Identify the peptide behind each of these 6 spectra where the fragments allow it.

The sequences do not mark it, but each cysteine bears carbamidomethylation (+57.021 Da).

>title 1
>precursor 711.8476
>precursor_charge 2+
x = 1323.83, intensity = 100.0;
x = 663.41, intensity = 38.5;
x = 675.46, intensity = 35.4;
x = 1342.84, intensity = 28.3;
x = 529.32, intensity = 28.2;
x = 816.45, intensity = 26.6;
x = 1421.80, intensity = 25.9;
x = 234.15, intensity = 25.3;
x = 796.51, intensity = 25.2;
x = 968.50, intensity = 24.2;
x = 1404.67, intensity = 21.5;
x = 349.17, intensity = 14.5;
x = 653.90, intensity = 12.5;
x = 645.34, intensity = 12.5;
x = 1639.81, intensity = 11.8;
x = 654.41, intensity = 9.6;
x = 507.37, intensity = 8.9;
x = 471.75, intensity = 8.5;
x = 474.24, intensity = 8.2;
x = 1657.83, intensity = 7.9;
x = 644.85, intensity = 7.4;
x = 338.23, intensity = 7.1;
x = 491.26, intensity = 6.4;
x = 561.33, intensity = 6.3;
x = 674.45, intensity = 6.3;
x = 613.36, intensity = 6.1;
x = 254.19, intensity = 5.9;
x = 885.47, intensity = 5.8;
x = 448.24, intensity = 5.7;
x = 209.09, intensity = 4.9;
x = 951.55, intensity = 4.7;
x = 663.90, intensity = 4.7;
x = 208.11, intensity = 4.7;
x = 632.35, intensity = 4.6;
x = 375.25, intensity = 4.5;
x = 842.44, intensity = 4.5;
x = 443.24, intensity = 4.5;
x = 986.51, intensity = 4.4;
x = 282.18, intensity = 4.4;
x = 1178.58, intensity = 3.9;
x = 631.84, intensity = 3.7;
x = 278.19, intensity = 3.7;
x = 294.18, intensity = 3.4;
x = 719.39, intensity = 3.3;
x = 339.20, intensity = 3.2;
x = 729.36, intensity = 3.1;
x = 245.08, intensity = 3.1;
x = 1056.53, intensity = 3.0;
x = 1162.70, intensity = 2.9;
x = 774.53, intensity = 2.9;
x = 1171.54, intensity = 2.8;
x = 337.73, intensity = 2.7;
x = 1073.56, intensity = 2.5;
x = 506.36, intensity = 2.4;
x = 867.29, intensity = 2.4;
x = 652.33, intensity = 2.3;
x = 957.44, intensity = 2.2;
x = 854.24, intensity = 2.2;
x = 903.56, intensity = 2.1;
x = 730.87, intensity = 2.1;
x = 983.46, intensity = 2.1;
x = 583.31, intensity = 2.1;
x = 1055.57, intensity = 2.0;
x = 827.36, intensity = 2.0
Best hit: QPLTS(+79.97)PSALVDSK
Posterior probability: 0.99
Modifications: phosphorylation on S5; Order taken from the database: Q1-L3, T4-S5, S7-A8, S12-K13
Ion assignments: 816.45 (y_8), 234.15 (y_2), 349.17 (y_3), 561.33 (y_5), 885.47 (y_9-H3PO4), 448.24 (y_4), 209.09 (b_2-NH3), 208.11 (b_2-H2O), 443.24 (y_9-H3PO4^2+), 986.51 (y_10-H3PO4), 719.39 (y_7), 339.20 (b_3), 1171.54 (b_11-H2O), 957.44 (b_9-H2O)

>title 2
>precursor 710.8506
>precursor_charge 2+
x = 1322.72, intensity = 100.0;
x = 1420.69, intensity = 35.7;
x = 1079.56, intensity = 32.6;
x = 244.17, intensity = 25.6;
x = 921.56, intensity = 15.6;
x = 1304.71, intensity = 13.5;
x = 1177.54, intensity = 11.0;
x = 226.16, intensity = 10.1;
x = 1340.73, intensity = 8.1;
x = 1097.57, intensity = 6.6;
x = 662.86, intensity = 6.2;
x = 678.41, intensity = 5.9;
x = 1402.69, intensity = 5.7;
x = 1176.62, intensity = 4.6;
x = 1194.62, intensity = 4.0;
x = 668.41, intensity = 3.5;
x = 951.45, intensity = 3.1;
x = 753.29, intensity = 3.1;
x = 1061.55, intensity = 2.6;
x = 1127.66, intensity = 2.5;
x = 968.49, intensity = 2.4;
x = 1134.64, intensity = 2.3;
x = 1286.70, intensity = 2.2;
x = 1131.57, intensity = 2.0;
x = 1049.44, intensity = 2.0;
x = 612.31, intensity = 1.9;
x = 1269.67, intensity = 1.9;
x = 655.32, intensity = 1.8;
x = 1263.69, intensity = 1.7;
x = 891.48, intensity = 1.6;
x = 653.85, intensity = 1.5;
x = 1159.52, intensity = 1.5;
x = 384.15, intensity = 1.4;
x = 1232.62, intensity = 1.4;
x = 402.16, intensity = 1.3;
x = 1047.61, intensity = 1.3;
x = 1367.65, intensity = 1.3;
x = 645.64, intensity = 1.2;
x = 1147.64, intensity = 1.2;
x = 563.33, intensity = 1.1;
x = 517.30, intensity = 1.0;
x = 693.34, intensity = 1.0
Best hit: STSGS(+79.97)PRPAGAKPK
Posterior probability: 0.80
Runners-up: STS(+79.97)GSPRPAGAKPK [0.15]
These differ only in where the modification sits.
Ion assignments for the first candidate: 1420.69 (parent), 1079.56 (b_12-H3PO4), 244.17 (y_2), 921.56 (y_9), 1177.54 (b_12), 226.16 (y_2-H2O), 1176.62 (b_13-H3PO4), 668.41 (y_7), 753.29 (b_7), 1134.64 (y_12-H3PO4), 1049.44 (b_11), 655.32 (b_7-H3PO4), 1159.52 (b_12-H2O), 1232.62 (y_12), 402.16 (b_5-H3PO4), 1047.61 (y_11-H3PO4)

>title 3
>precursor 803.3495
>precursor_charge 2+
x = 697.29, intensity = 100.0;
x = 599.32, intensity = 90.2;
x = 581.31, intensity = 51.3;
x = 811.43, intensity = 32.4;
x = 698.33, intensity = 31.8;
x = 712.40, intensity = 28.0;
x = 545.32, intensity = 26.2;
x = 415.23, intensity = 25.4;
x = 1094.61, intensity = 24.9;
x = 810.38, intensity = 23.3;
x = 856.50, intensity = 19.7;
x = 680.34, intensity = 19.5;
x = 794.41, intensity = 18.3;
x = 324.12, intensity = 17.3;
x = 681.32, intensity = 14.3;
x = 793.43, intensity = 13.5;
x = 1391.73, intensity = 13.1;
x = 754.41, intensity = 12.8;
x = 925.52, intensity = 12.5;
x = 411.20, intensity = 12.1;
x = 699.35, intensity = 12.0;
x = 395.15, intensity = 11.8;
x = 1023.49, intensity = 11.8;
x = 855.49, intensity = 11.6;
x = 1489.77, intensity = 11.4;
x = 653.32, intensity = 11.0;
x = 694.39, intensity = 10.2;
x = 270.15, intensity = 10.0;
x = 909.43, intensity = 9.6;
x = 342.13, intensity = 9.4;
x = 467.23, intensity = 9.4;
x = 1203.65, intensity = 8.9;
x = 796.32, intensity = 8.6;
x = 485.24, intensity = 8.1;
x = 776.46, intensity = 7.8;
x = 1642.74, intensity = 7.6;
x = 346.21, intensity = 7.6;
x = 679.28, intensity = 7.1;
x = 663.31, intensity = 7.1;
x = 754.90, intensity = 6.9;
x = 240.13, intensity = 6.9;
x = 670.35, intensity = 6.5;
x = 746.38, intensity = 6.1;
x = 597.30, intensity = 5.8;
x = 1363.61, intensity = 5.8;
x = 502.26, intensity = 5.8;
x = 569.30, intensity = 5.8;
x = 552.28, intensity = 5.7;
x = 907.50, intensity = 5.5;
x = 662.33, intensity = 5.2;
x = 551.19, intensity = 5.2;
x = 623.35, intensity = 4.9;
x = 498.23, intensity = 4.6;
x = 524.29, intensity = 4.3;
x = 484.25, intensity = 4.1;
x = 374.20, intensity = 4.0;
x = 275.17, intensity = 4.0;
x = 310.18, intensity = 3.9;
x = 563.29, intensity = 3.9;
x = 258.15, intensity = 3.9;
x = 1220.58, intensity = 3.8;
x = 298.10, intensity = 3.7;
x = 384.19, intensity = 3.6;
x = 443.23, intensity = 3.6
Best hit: TSVS(+79.97)QNVIPSS(+79.97)AQK
Posterior probability: 0.35
Runners-up: TS(+79.97)VSQNVIPSS(+79.97)AQK [0.35]; T(+79.97)SVSQNVIPSS(+79.97)AQK [0.10]; TSVS(+79.97)QNVIPS(+79.97)SAQK [0.05]
These differ only in where the modification sits.
Ion assignments for the first candidate: 697.29 (y_6), 599.32 (y_6-H3PO4), 811.43 (b_8-H3PO4), 712.40 (y_7-H3PO4), 415.23 (y_4-H3PO4), 810.38 (y_7), 925.52 (y_9-H3PO4), 1023.49 (y_9), 270.15 (b_3-H2O), 796.32 (b_7), 485.24 (b_5-H3PO4), 346.21 (y_3), 679.28 (y_6-H2O), 502.26 (y_5-H3PO4), 551.19 (int PSS(+79.97)AQ), 275.17 (y_2), 258.15 (y_2-NH3)

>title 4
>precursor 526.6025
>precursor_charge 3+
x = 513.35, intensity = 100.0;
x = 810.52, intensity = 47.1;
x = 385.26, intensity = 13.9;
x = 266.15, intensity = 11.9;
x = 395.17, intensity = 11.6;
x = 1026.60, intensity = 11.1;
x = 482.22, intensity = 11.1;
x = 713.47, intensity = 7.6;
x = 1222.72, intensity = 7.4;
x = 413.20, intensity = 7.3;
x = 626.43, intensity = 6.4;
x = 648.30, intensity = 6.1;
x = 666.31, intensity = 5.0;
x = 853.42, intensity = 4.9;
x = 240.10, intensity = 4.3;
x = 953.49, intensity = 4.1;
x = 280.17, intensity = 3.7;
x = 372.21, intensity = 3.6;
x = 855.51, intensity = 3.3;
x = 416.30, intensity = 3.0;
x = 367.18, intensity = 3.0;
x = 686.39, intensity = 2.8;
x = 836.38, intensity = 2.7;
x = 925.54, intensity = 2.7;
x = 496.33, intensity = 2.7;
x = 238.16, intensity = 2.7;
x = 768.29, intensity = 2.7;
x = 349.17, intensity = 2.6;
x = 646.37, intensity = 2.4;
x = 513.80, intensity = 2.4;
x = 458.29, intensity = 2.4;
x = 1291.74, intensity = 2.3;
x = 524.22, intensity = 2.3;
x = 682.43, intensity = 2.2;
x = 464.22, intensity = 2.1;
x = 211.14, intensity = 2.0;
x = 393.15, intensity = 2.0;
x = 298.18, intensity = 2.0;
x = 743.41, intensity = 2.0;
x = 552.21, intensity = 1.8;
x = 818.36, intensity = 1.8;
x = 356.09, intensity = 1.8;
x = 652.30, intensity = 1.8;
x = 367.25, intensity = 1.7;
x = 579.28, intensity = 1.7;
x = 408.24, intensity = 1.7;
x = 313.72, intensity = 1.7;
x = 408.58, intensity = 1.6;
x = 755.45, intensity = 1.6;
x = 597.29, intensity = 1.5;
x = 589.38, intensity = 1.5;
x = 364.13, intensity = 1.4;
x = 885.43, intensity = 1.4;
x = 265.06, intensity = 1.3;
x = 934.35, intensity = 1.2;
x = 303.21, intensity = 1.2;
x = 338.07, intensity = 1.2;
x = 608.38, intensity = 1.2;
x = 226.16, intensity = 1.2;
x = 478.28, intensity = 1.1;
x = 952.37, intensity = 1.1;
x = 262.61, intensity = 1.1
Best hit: STS(+79.97)PVTDPSIPIRK
Posterior probability: 0.90
Runners-up: S(+79.97)TSPVTDPSIPIRK [0.10]
These differ only in where the modification sits.
Modifications: phosphorylation on S3; Order taken from the database: S1-S3, P4-V5, R13-K14
Ion assignments for the first candidate: 513.35 (y_4), 810.52 (y_7), 1026.60 (y_9), 713.47 (y_6), 1222.72 (y_11), 413.20 (int PVTD), 626.43 (y_5), 280.17 (int PVT-H2O), 416.30 (y_3), 925.54 (y_8), 496.33 (y_4-NH3), 768.29 (b_7), 646.37 (y_12-H3PO4^2+), 513.80 (y_9^2+), 1291.74 (y_12-H3PO4), 211.14 (int IP), 298.18 (int PVT), 552.21 (b_5), 356.09 (b_3), 367.25 (int PIR), 313.72 (y_5^2+), 597.29 (int PVTDPS), 364.13 (int S(+79.97)PV), 265.06 (int S(+79.97)P), 934.35 (b_9-H2O), 303.21 (y_2), 338.07 (b_3-H2O), 952.37 (b_9)

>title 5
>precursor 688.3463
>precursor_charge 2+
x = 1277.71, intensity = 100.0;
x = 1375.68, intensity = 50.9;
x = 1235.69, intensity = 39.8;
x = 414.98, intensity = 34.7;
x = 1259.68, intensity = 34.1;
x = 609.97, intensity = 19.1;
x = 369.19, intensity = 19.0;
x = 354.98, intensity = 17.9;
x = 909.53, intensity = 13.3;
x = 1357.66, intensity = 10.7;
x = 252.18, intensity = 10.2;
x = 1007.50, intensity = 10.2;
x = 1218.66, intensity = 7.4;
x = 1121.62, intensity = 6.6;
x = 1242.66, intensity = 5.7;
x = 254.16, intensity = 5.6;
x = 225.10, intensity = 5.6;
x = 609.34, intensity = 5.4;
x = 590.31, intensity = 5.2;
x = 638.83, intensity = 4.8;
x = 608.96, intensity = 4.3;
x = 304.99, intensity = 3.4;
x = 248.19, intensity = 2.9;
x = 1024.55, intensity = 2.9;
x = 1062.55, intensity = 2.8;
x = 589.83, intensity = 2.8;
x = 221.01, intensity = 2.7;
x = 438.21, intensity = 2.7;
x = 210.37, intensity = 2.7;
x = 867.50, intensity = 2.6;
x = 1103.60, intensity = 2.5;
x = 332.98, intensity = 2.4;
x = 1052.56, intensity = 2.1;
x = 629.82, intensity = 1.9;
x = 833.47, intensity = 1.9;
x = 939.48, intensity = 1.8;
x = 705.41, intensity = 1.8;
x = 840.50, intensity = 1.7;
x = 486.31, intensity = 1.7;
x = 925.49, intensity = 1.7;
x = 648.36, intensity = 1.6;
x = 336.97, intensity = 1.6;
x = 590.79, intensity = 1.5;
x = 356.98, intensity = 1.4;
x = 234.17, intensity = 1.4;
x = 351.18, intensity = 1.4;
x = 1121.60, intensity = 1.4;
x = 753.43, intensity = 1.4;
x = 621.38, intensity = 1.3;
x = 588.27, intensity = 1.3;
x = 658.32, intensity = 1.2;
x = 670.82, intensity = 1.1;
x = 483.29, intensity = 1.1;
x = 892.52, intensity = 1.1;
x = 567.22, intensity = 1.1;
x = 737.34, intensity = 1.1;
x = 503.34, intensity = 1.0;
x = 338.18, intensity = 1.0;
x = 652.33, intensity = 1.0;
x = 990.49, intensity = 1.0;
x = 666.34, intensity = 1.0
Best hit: RPDS(+79.97)PTRPTLR
Posterior probability: 0.85
Modifications: phosphorylation on S4; Order taken from the database: R1-P2, P5-R7, P8-R11
Ion assignments: 1375.68 (parent), 369.19 (b_3), 909.53 (y_8-H3PO4), 1007.50 (y_8), 254.16 (b_2), 1024.55 (y_9-H3PO4), 438.21 (b_4-H3PO4), 1103.60 (b_10-H3PO4), 840.50 (y_7), 486.31 (y_4), 351.18 (b_3-H2O), 1121.60 (y_10-H3PO4)

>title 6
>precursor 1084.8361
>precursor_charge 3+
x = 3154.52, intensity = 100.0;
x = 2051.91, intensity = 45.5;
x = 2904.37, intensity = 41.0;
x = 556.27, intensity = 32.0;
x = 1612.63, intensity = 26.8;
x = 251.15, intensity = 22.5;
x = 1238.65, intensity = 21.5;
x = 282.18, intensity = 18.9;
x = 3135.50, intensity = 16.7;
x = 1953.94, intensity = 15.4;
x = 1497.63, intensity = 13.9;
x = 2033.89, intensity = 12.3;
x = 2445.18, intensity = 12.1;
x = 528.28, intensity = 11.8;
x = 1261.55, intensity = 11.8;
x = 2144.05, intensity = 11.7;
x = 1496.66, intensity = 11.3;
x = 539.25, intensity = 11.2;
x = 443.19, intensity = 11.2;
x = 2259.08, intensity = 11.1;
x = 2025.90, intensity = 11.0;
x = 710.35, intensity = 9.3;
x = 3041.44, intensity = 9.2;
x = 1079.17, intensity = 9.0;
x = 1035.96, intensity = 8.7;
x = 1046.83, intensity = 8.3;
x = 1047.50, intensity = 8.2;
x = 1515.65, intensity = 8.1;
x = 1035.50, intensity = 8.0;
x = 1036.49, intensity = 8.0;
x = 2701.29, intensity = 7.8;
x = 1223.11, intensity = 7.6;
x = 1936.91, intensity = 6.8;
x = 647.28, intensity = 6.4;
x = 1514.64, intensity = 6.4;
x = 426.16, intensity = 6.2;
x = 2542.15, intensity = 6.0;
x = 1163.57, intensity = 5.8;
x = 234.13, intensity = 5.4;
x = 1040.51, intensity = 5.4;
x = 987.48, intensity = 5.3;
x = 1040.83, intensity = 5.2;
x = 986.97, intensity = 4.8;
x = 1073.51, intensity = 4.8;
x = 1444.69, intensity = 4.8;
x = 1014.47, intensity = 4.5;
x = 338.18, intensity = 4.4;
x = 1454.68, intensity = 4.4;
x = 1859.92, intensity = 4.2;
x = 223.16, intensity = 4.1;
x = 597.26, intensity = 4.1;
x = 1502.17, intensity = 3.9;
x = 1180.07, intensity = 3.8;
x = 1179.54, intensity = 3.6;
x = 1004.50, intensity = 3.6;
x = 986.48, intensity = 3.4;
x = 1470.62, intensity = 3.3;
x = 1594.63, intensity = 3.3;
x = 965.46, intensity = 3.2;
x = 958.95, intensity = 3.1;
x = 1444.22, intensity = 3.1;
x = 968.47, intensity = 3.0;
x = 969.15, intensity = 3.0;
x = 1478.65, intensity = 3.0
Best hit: LHSDSGISVDSQS(+79.97)LHDQQPHTQTASGQALK
Posterior probability: 0.45
Runners-up: LHSDSGISVDS(+79.97)QSLHDQQPHTQTASGQALK [0.30]; LHSDSGIS(+79.97)VDSQSLHDQQPHTQTASGQALK [0.10]
These differ only in where the modification sits.
Ion assignments for the first candidate: 2904.37 (y_28-H3PO4), 251.15 (b_2), 1238.65 (y_12), 2445.18 (y_23-H3PO4), 2144.05 (y_20-H3PO4), 2259.08 (y_21-H3PO4), 710.35 (b_7), 3041.44 (y_29-H3PO4), 1079.17 (parent-NH3^3+), 338.18 (b_3), 1859.92 (y_17), 223.16 (a_2), 597.26 (b_6), 958.95 (b_18-H3PO4^2+)

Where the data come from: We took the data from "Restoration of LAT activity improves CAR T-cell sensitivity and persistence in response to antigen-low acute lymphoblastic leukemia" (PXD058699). The sample was prepared from Homo sapiens. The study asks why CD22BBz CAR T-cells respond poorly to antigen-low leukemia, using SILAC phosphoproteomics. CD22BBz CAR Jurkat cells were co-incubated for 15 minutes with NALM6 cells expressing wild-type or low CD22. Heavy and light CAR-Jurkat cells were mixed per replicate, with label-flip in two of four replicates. Enzymatic digestion was performed using trypsin. The instrument in this experiment was Q Exactive HF-X. Where isotope peaks gave a fragment's charge, it was converted to its singly charged m/z.